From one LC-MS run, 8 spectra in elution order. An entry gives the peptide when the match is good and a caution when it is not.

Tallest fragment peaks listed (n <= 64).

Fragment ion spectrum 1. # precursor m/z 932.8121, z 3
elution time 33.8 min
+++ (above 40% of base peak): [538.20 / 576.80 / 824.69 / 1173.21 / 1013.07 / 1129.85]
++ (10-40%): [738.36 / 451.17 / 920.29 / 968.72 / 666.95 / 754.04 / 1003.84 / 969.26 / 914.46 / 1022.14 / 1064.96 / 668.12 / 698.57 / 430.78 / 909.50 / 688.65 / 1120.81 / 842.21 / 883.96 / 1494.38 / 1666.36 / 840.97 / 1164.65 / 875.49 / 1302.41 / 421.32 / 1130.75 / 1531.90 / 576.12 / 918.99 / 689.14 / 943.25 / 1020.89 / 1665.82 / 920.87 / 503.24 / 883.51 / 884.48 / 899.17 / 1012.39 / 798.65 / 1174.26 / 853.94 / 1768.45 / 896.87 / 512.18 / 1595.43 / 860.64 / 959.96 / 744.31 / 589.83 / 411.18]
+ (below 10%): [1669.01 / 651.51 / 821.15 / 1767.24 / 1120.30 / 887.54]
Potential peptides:
- [TMTpro]-QSSSQQQTQSVTATSTSSESK[TMTpro] selected as M+1 70%
Measured neutral mass: 2795.414 Da (M+1 peak)
Assignments: {"451.17": "y1", "538.20": "y2", "651.51": "y10++", "666.95": "y3", "688.65": "b10-H2O++", "738.36": "b11-H2O++", "754.04": "y4", "883.96": "b14++", "914.46": "y15-H2O++", "968.72": "b16-H2O++", "1012.39": "b17-H2O++ or y7-NH3", "1064.96": "b18++", "1120.30": "b19-H2O++", "1129.85": "b19++", "1173.21": "b20++", "1302.41": "y10", "1665.82": "b13"}

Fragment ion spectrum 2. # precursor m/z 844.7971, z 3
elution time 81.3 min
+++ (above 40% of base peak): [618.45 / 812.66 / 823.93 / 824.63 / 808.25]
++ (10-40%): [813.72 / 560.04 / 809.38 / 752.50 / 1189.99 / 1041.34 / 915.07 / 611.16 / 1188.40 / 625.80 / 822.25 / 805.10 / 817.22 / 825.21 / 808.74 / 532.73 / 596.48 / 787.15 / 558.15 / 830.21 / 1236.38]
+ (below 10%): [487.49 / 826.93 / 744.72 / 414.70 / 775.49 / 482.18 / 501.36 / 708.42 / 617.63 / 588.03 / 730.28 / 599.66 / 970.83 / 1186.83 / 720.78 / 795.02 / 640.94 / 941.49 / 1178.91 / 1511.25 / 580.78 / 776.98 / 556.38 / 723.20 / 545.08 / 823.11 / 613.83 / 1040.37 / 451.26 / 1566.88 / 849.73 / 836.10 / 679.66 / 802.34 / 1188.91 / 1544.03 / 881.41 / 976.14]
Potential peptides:
- [TMTpro]-K[TMTpro]GESVSYGAEYTAEK[TMTpro] selected as M+1 50%
Measured neutral mass: 2531.369 Da (M+1 peak)
Assignments: {"451.26": "y1", "558.15": "y7++", "744.72": "b9++", "752.50": "y4", "805.10": "y12++", "1041.34": "b14++"}

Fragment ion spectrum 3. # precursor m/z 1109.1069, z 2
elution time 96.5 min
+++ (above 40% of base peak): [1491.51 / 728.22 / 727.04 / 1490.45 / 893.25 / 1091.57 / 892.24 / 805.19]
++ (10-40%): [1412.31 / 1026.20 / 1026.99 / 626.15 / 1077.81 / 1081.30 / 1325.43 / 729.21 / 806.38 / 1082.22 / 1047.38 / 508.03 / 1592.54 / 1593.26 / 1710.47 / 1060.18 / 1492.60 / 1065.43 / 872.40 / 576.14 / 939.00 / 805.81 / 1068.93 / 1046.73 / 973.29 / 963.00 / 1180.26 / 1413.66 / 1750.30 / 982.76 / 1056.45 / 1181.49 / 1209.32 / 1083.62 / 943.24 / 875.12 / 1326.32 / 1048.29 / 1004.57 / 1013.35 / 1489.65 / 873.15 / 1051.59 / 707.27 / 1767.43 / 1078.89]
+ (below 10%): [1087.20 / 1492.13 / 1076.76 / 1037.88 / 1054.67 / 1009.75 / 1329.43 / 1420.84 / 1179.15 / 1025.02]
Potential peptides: not identified
Measured neutral mass: 2216.199 Da

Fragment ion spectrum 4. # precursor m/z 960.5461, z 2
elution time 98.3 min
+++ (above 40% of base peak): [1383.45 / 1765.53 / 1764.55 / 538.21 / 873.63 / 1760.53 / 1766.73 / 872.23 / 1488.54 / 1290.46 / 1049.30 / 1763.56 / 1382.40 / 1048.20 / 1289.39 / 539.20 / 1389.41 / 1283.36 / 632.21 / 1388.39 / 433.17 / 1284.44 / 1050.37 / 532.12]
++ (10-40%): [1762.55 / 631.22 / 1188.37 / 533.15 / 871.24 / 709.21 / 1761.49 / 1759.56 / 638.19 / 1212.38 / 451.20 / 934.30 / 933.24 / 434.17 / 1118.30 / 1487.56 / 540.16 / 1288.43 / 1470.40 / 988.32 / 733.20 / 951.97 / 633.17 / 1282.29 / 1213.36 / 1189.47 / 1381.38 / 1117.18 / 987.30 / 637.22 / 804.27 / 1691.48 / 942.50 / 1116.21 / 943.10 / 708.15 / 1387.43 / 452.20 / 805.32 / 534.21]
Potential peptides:
- [TMTpro]-Q[Deamidated]VVTAEDYAVSK[TMTpro] selected as M+1 60%
- [TMTpro]-QVVTAEDYAVSK[TMTpro] selected as M+2 15%
Measured neutral mass: 1919.078 Da (M+1 peak)
Assignments for the leading candidate: {"433.17": "y1-H2O", "451.20": "y1", "538.21": "y2", "632.21": "b3", "633.17": "b3 isotope", "637.22": "y3", "708.15": "y4", "733.20": "b4", "804.27": "b5", "871.24": "y5", "933.24": "b6", "1282.29": "b9", "1381.38": "b10"}

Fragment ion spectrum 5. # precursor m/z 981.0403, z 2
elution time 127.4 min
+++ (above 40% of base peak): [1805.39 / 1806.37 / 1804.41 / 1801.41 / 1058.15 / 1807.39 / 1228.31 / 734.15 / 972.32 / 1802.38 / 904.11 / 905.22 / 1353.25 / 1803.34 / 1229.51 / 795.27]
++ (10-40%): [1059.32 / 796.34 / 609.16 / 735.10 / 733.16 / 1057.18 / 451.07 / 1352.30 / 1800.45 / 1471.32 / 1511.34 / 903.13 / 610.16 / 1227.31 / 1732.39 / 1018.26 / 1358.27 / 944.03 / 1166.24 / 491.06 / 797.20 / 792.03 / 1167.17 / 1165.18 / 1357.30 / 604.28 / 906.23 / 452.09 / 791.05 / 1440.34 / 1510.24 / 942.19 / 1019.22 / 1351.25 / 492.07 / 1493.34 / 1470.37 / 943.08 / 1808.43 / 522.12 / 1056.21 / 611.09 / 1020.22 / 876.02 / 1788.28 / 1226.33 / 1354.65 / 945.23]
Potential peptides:
- [TMTpro]-GELEGINFGESAK[TMTpro] selected as M+2 55%
- [TMTpro]-GELEGIN[Deamidated]FGESAK[TMTpro] selected as M+1 25%
Measured neutral mass: 1960.066 Da (M+2 peak)
Assignments for the leading candidate: {"451.07": "y1", "491.06": "b2", "522.12": "y2", "604.28": "b3", "609.16": "y3", "733.16": "b4", "795.27": "y5", "903.13": "b6", "942.19": "y6", "1056.21": "y7", "1226.33": "y9"}

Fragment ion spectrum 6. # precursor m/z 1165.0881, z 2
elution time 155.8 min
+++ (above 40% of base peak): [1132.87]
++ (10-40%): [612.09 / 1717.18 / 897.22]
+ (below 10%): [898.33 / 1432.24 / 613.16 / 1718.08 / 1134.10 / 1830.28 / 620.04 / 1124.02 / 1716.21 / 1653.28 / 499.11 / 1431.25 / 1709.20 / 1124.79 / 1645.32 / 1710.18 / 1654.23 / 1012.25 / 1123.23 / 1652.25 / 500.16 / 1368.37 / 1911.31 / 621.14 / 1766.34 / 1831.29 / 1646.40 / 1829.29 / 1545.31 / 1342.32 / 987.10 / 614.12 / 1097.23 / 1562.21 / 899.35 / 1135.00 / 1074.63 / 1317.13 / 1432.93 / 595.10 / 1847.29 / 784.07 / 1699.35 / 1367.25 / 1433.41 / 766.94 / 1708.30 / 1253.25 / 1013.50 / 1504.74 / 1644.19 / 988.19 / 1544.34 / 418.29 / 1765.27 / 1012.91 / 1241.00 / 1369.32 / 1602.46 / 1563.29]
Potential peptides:
- [TMTpro]-LSDM[Oxidation]GYTVEDLGDIPINR selected as M+1 99%
Explained intensity: 20%; Measured neutral mass: 2328.162 Da (M+1 peak); Order not fixed by the main ion series: L1-D3, M4-Y6, T7-E9, L11-D13, P15-R18
Assignments: {"499.11": "y4", "612.09": "y5", "613.16": "y5 isotope", "620.04": "b3", "621.14": "b3 isotope", "897.22": "y8", "987.10": "b6", "988.19": "b6 isotope", "1012.25": "y9", "1123.23": "y10-H2O", "1431.25": "b10"}

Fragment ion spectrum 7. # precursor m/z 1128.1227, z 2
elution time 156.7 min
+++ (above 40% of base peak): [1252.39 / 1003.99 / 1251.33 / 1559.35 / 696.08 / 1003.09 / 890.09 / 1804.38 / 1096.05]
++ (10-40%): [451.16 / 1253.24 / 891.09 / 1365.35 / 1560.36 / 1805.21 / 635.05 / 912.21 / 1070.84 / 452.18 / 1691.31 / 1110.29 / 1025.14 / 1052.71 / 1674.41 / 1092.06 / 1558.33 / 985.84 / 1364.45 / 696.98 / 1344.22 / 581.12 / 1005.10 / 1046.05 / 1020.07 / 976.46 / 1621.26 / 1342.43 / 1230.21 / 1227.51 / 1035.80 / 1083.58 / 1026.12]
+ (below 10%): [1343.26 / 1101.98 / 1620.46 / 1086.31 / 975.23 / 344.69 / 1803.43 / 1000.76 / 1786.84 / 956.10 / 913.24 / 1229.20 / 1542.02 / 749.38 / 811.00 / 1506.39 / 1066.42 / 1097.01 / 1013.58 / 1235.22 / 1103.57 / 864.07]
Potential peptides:
- [TMTpro]-FEDGHLPEIYNAIK[TMTpro] selected as M+1 99%
Explained intensity: 34%; Measured neutral mass: 2254.231 Da (M+1 peak); Order not fixed by the main ion series: F1-E2, G4-H5, P7-E8, A12-I13
Assignments: {"451.16": "y1", "581.12": "b2", "635.05": "y3", "696.08": "b3", "696.98": "b3 isotope", "749.38": "y4", "890.09": "b5", "891.09": "b5 isotope", "912.21": "y5", "913.24": "y5 isotope", "975.23": "a6", "1003.09": "b6", "1229.20": "b8", "1251.33": "y8", "1342.43": "b9", "1343.26": "b9 isotope", "1364.45": "y9", "1786.84": "b13-NH3"}

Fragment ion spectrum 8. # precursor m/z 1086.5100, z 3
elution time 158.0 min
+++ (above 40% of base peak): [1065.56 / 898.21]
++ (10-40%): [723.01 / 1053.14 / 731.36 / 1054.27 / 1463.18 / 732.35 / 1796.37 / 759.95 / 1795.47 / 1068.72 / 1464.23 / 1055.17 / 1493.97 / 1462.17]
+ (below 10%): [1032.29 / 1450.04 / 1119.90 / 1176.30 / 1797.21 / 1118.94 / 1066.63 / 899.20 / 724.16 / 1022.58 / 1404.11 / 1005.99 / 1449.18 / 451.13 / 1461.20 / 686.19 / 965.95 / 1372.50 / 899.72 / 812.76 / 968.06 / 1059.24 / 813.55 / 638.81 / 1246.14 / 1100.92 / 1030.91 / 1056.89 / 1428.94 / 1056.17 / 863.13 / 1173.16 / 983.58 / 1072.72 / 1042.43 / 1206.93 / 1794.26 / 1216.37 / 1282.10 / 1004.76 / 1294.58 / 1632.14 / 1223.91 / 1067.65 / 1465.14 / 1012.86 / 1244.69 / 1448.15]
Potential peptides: unidentified
Measured neutral mass: 3256.508 Da

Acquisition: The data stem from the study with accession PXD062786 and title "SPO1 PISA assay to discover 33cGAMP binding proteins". The sample derives from Bacillus phage SPO1. Recorded for this sample: material: phage-infected cell lysate; extract: soluble protein after heat treatment (PISA); multiplexed conditions: buffer control, 3′3′-cGAMP 200 µM, 3′3′-cGG 200 µM; heat gradient 48–58 °C. The protein sample was treated with trypsin for digestion. Instrument: Orbitrap Eclipse (fragmentation by CID). MS2 resolution: low (0.5 m/z tolerance).